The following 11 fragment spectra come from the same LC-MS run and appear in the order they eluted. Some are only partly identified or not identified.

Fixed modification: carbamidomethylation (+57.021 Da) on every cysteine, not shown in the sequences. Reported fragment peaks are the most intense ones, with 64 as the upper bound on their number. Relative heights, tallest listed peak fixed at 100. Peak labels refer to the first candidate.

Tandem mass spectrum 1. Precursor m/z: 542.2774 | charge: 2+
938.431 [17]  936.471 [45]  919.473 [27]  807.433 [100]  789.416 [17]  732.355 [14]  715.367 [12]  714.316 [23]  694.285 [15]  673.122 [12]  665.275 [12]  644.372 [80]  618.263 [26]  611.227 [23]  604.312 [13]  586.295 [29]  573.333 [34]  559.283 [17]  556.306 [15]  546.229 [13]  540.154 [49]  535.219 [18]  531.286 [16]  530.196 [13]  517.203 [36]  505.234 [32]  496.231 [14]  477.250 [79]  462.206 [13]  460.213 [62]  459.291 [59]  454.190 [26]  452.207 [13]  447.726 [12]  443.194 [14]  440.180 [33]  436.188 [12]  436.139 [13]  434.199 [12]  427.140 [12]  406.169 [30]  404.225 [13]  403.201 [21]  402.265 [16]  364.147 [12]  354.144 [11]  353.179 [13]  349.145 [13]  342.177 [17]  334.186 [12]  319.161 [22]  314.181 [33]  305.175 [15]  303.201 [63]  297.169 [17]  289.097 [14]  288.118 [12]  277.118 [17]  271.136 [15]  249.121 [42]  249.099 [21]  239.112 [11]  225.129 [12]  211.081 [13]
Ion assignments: 303.20 (y(3)) | 402.27 (y(4)) | 459.29 (y(5)) | 573.33 (y(6)) | 644.37 (y(7)) | 807.43 (y(8)) | 404.23 (y(8)(2+)) | 936.47 (y(9)) | 277.12 (b(2)) | 440.18 (b(3)) | 556.31 (y(6)-NH3) | 314.18 (y(7)-NH3(2+)) | 249.12 (a(2)) | 342.18 (ANGV internal) | 364.15 (EYA internal) | 406.17 (YANG internal)
Call: FEYANGVVGK - 99%

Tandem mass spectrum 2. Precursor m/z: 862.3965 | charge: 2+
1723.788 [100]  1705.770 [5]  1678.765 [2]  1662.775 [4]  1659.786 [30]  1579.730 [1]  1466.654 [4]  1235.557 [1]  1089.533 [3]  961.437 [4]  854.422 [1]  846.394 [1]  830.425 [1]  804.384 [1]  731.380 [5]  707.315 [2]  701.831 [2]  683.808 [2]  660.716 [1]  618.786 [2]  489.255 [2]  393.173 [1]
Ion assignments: 489.26 (y(3)) | 731.38 (y(5)) | 846.39 (y(6)) | 961.44 (y(7)) | 1089.53 (y(8)) | 618.79 (y(9)(2+)) | 1466.65 (y(11)) | 1579.73 (y(12)) | 1235.56 (b(11)) | 1723.79 (precursor)
Call: SGLTEM[Oxidation]KDDEIQWR - 90%

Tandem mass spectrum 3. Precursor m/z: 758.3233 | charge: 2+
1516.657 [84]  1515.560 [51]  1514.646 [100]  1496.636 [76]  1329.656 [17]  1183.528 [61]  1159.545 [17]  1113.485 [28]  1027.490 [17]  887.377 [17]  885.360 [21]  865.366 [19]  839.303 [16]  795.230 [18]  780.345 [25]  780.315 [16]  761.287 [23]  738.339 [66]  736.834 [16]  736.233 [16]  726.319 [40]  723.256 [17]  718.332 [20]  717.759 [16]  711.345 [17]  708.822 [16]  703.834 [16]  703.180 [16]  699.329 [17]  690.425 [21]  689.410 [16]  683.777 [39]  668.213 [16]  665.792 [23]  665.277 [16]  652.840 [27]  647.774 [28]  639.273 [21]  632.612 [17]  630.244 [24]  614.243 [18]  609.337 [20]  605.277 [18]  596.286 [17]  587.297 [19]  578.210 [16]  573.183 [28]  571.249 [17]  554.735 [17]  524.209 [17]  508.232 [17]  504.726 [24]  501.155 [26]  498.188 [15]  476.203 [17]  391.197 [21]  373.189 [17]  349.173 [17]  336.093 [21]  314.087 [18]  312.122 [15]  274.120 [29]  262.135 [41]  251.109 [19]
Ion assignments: 262.14 (y(2)) | 738.34 (y(6)) | 885.36 (y(7)) | 1113.49 (y(9)) | 665.28 (y(11)(2+)) | 274.12 (b(2)) | 726.32 (precursor-CH4SO(2+))
Call: WSEDIM[Oxidation]SFNQDK - 90%

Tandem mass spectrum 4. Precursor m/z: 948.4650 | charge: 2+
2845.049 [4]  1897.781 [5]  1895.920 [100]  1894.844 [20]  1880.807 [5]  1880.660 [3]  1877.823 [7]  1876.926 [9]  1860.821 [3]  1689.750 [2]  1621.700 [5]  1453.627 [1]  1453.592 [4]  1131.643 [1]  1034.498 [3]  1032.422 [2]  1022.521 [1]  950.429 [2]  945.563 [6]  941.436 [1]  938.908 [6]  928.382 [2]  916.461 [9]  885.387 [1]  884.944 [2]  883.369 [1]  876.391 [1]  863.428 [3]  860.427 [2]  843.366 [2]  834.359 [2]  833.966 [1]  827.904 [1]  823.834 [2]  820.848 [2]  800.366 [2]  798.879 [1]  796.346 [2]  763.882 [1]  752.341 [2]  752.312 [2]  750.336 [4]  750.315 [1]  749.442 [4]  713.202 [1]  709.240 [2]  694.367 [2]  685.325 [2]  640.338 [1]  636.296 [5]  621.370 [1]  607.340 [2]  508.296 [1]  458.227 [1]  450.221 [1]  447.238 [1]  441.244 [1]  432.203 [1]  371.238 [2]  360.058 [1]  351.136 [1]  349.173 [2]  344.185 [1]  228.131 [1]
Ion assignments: 371.24 (y(3)) | 508.30 (y(4)) | 749.44 (y(7)) | 945.56 (y(9)) | 1131.64 (y(10)) | 916.46 (precursor-CH4SO(2+)) | 1895.92 (precursor)
Call: ELQCSM[Oxidation]WPVGALHPVR - 90%

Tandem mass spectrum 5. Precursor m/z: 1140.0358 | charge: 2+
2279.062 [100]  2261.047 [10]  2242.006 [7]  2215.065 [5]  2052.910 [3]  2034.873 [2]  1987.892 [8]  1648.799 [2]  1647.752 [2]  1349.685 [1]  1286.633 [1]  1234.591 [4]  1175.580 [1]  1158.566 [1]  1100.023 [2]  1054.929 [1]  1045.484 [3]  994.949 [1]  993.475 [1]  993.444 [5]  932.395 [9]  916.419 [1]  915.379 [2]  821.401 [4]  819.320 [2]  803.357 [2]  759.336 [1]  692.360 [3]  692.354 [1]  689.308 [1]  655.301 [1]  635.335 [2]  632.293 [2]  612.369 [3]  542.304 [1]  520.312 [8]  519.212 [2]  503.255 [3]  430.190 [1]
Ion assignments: 520.31 (y(4)) | 635.34 (y(5)) | 692.36 (y(6)) | 821.40 (y(7)) | 993.44 (y(9)) | 1234.59 (y(11)) | 2052.91 (y(18)) | 503.26 (b(4)) | 632.29 (b(5)) | 689.31 (b(6)) | 803.36 (b(7)) | 932.40 (b(8)) | 1045.48 (b(9)) | 1158.57 (b(10)) | 1286.63 (b(11)) | 2034.87 (y(18)-H2O) | 915.38 (b(8)-NH3) | 2279.06 (precursor) | 519.21 (IM[Oxidation]EE internal)
Call: IIM[Oxidation]EEGNEILQGDEGDPYLK - 99%

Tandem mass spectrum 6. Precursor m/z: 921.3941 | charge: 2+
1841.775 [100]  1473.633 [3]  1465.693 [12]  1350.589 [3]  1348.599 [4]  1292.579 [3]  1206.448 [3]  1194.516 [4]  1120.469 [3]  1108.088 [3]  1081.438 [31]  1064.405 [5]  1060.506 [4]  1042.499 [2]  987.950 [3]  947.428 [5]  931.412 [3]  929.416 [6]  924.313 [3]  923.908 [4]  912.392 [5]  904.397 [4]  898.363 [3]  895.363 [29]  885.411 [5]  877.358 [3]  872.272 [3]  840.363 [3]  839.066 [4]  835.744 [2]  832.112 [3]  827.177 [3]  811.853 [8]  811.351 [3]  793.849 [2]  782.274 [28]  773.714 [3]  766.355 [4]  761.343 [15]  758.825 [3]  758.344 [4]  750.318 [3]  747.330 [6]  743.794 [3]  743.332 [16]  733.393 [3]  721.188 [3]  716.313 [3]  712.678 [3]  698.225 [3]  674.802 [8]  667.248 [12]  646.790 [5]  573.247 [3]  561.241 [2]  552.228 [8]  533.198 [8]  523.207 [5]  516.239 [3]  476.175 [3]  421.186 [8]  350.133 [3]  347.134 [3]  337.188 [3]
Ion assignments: 421.19 (y(3)) | 552.23 (y(4)) | 667.25 (y(5)) | 782.27 (y(6)) | 895.36 (y(7)) | 1081.44 (y(8)) | 1194.52 (y(9)) | 1348.60 (y(11)) | 674.80 (y(11)(2+)) | 811.35 (y(14)(2+)) | 350.13 (b(3)) | 761.34 (b(8)) | 947.43 (b(9)) | 1060.51 (b(10)) | 877.36 (y(7)-H2O) | 1064.41 (y(8)-NH3) | 476.18 (b(5)-H2O) | 533.20 (b(6)-H2O) | 743.33 (b(8)-H2O) | 929.42 (b(9)-H2O) | 1042.50 (b(10)-H2O) | 912.39 (precursor-H2O(2+)) | 1841.78 (precursor)
Call: YGEGSGPIWLDDMNCK - 99%

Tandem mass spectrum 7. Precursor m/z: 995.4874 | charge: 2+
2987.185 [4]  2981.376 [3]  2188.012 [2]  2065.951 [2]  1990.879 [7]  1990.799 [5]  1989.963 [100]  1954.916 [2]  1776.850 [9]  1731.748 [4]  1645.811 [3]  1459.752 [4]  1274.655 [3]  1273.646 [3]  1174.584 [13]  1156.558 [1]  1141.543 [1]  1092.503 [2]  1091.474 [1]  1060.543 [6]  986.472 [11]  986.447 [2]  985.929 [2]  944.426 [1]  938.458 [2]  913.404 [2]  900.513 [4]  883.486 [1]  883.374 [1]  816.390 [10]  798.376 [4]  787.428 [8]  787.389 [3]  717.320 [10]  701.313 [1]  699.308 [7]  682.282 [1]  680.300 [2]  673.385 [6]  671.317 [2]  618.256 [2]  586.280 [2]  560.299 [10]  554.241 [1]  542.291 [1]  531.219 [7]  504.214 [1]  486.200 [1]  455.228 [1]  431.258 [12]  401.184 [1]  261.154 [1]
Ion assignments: 261.15 (y(2)) | 431.26 (y(4)) | 560.30 (y(5)) | 673.39 (y(6)) | 787.43 (y(7)) | 900.51 (y(8)) | 1060.54 (y(9)) | 1174.58 (y(10)) | 1273.65 (y(11)) | 1459.75 (y(13)) | 1645.81 (y(15)) | 1776.85 (y(16)) | 938.46 (y(17)(2+)) | 531.22 (b(6)) | 618.26 (b(7)) | 717.32 (b(8)) | 816.39 (b(9)) | 542.29 (y(5)-H2O) | 883.49 (y(8)-NH3) | 1156.56 (y(10)-H2O) | 699.31 (b(8)-H2O) | 798.38 (b(9)-H2O) | 913.40 (b(10)-NH3) | 986.47 (precursor-H2O(2+)) | 1989.96 (precursor) | 1274.66 (y(11) isotope)
Call: GGVMGESVVNCLNLEGINK - 99%

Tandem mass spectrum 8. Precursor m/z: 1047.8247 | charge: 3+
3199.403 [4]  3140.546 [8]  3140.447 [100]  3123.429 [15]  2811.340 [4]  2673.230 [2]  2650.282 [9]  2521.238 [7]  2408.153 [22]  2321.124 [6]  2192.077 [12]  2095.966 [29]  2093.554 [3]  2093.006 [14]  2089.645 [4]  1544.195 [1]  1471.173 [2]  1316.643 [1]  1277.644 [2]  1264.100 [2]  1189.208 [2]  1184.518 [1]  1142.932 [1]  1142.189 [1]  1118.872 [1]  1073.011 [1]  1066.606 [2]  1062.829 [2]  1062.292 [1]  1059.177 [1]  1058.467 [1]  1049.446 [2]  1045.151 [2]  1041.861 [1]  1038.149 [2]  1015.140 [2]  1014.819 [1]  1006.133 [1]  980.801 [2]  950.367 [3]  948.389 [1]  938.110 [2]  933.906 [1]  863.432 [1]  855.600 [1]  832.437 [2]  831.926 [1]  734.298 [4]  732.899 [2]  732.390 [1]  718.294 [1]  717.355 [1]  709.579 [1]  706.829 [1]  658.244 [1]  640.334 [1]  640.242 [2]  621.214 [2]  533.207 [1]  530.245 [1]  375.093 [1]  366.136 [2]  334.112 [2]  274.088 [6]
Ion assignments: 863.43 (y(9)) | 1277.64 (y(13)) | 831.93 (y(17)(2+)) | 2093.01 (y(21)) | 2192.08 (y(22)) | 2321.12 (y(23)) | 2408.15 (y(24)) | 2521.24 (y(25)) | 2650.28 (y(26)) | 621.21 (b(5)) | 734.30 (b(6)) | 950.37 (b(8)) | 1049.45 (b(9)) | 1316.64 (y(26)-H2O(2+))
Call: TTECELSEVTDVDAEGKPIFGPSAGADAFK - 90%

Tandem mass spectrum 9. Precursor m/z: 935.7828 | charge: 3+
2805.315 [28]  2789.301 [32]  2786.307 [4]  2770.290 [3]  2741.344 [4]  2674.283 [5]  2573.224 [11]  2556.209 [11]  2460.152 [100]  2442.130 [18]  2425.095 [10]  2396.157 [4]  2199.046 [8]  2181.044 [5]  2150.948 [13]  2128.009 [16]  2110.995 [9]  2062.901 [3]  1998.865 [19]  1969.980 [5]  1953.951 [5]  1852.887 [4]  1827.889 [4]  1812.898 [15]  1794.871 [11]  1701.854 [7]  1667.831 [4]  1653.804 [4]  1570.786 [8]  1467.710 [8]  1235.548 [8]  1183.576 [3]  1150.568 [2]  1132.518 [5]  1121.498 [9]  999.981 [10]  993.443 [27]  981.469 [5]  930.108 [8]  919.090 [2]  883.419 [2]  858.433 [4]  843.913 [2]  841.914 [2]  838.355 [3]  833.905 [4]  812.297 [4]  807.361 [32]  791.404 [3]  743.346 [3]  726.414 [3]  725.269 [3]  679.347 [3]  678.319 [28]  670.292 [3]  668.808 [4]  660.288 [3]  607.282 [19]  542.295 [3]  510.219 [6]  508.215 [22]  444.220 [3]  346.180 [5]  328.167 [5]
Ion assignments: 508.22 (y(4)) | 607.28 (y(5)) | 678.32 (y(6)) | 807.36 (y(7)) | 993.44 (y(8)) | 1121.50 (y(9)) | 1235.55 (y(10)) | 668.81 (y(11)(2+)) | 2150.95 (y(18)) | 1132.52 (y(19)(2+)) | 2460.15 (y(21)) | 2573.22 (y(22)) | 2674.28 (y(23)) | 346.18 (b(3)) | 542.30 (b(5)) | 726.41 (b(7)) | 1570.79 (b(14)) | 1812.90 (b(16)) | 999.98 (b(17)(2+)) | 2128.01 (b(18)) | 2199.05 (b(19)) | 444.22 (y(4)-CH4SO) | 660.29 (y(11)-NH3(2+)) | 2062.90 (y(17)-NH3) | 2396.16 (y(21)-CH4SO) | 2442.13 (y(21)-H2O) | 2556.21 (y(22)-NH3) | 328.17 (b(3)-H2O) | 833.91 (b(15)-H2O(2+)) | 1794.87 (b(16)-H2O) | 2111.00 (b(18)-NH3) | 2181.04 (b(19)-H2O) | 930.11 (precursor-NH3(3+)) | 2805.32 (precursor)
Call: MTLPVIATHYLDNTNQWEAVGM[Oxidation]ER - 99%

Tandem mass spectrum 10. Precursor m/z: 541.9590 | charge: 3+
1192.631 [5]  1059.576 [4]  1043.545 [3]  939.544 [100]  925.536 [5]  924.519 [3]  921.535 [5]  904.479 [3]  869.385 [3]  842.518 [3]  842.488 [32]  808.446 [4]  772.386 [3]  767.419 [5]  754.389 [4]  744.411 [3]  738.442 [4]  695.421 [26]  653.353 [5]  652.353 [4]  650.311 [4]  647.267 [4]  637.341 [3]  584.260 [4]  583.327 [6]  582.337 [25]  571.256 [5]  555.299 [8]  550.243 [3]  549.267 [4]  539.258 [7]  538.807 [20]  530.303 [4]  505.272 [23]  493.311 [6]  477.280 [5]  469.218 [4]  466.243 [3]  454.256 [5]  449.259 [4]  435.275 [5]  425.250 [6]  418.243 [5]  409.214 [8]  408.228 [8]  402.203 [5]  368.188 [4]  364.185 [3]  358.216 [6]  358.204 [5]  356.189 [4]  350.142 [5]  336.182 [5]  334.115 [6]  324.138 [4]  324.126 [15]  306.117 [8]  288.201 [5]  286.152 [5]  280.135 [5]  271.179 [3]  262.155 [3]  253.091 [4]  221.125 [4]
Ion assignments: 288.20 (y(2)) | 435.28 (y(3)) | 582.34 (y(4)) | 695.42 (y(5)) | 842.49 (y(6)) | 939.54 (y(7)) | 538.81 (y(8)(2+)) | 271.18 (y(2)-NH3) | 418.24 (y(3)-NH3) | 1059.58 (y(8)-NH3) | 221.13 (a(2)) | 253.09 (DH internal) | 350.14 (DHP internal) | 408.23 (FLF internal) | 555.30 (FLFF internal)
Call: TFIADHPFLFFIR - 75%; or TFIADHPFIFFIR - 20%
The sequence fits with Ile and with Leu.

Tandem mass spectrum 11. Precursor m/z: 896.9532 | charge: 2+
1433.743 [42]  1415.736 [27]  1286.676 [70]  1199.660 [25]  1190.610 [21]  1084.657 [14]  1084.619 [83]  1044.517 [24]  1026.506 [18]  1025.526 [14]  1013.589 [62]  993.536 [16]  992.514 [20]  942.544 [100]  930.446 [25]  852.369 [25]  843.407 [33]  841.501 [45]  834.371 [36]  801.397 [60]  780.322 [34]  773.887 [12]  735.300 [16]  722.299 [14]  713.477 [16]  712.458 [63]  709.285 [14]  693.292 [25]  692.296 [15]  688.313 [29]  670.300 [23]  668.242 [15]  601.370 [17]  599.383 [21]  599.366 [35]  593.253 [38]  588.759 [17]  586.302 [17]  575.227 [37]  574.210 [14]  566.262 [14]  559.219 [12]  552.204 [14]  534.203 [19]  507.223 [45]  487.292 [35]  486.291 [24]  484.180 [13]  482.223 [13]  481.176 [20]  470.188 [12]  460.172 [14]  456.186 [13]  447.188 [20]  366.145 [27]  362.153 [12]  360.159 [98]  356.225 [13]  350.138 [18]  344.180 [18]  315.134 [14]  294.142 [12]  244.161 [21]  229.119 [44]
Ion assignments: 244.16 (y(2)) | 486.29 (y(4)) | 599.38 (y(5)) | 712.46 (y(6)) | 841.50 (y(7)) | 942.54 (y(8)) | 1013.59 (y(9)) | 1084.62 (y(10)) | 1199.66 (y(11)) | 1286.68 (y(12)) | 1433.74 (y(13)) | 229.12 (b(2)) | 360.16 (b(3)) | 507.22 (b(4)) | 709.29 (b(6)) | 780.32 (b(7)) | 1415.74 (y(13)-H2O) | 773.89 (y(14)-H2O(2+)) | 344.18 (TEL internal) | 366.15 (MFS internal) | 481.18 (MFSD internal)
Call: DLMFSDAATELIELPK - 99%

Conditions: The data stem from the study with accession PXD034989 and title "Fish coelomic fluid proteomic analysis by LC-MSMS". Cleavage enzyme: trypsin. The peptides were measured on timsTOF Pro.